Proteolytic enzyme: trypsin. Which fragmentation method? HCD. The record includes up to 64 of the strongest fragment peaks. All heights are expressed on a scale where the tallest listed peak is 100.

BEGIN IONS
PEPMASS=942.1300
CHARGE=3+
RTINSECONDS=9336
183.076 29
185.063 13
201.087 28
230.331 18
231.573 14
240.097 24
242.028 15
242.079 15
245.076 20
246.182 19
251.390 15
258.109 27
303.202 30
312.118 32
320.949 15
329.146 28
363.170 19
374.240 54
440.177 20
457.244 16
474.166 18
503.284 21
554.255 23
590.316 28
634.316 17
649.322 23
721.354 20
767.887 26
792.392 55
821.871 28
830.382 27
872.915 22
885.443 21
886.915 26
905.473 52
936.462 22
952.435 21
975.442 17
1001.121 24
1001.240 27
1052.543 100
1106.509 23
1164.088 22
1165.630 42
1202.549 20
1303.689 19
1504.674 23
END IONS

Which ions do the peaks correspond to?
- 246.182: y2 +VK
- 303.202: y3 +G
- 374.240: y4 +A
- 503.284: y5 +E
- 590.316: y6 +S
- 721.354: y7 +M
- 792.392: y8 +A
- 905.473: y9 +I
- 1052.543: y10 +F
- 1165.630: y11 +L
- 201.087: b2 +EA
- 1106.509: b9
- 830.382: b14²⁺
- 886.915: b15²⁺ +L
- 183.076: b2-H2O
- 312.118: b3-H2O
- 440.177: b4-H2O
- 1202.549: b10-NH3
- 1504.674: b13-H2O
- 821.871: b14-NH3²⁺
- 936.462: precursor-NH3³⁺
- 240.097: int EQ-H2O
- 245.076: int DE
- 258.109: int EQ
- 329.146: int AEQ

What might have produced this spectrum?
  EAEQLKDEYISSEHLFIAMSEAGVK 99%

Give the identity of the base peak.
m/z 1052.543 corresponds to y10, i.e. the last 10 residues (FIAMSEAGVK), charge 1+.

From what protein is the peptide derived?
Probable chaperone protein ClpB 2 (clpB2, Q8KA87), residues 100 to 124.